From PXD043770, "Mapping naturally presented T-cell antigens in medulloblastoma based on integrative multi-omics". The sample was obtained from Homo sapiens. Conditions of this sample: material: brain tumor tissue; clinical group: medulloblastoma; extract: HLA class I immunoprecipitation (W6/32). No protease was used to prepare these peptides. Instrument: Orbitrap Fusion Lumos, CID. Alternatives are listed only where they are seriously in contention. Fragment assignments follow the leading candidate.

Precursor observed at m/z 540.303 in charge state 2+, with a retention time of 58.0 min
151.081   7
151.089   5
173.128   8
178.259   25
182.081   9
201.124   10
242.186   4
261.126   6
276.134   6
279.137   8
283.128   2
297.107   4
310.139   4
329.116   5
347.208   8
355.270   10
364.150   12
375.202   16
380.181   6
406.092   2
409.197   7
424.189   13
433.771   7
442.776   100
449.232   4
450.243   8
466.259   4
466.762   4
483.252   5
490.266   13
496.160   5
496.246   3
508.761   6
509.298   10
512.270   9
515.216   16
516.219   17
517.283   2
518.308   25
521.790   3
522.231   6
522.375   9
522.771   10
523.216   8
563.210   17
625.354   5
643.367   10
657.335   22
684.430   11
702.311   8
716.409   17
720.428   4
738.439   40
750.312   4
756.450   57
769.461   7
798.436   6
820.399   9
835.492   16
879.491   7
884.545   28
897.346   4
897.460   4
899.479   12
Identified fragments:
b7	756.450
b7-H2O	738.439
b2	201.124
b6	643.367
b5-H2O	512.270
y1	182.081
a2	173.128
y8	879.491
b6-H2O	625.354
Possible identities: {"SLLTDIIAAY": 0.90}
Monoisotopic mass: 1078.5910 Da | Protein: Mitochondrial inner membrane m-AAA protease component AFG3L2 (AFG3L2, Q9Y4W6) | Position in protein: 53-62 | Organism: Homo sapiens | Order not fixed by the main ion series: S1-L2, L3-I6